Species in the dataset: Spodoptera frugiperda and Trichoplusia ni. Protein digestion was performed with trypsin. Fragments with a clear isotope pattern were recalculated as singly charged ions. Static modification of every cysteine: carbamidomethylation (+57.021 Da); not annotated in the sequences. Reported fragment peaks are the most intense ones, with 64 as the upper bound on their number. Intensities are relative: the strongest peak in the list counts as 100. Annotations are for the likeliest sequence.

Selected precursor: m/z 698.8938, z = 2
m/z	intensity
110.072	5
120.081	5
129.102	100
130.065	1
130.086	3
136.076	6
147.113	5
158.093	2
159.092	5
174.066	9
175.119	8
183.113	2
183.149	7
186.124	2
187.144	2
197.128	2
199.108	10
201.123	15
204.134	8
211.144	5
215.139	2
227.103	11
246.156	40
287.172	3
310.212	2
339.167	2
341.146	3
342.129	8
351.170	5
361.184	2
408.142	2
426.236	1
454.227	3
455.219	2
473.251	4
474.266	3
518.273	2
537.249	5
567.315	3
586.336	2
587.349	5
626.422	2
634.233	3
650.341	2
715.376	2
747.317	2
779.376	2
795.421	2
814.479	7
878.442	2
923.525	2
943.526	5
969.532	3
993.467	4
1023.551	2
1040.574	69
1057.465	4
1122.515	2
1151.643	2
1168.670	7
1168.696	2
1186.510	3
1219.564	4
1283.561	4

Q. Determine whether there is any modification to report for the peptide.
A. None.

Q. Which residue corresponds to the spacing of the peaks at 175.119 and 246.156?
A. A difference of 71.037 is observed; it matches alanine (A), residue mass 71.037.

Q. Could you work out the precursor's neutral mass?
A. Evaluating 2 × (m/z − 1.00728) gives 1395.773 Da.

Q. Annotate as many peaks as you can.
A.
175.119  y1 +R
246.156  y2 +A
361.184  y3 +D
474.266  y4 +L
587.349  y5 +L
814.479  y7 +NL
943.526  y8 +E
1040.574  y9 +P
1168.670  y10 +K
923.525  b8
158.093  y1-NH3
1023.551  y9-NH3
567.315  b10-H2O++
201.123  a2
341.146  int. PEN
454.227  int. PENL

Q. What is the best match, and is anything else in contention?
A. DIKPENLLLDAR
Certainty: very high

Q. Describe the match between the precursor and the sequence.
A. The theoretical m/z is 698.8934, which gives an error of +0.6 ppm.

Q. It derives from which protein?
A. non-specific serine/threonine protein kinase (LOC126912677, A0A9R0F630, Spodoptera frugiperda), residues 138 to 149; number of other genes with the same peptide: 1.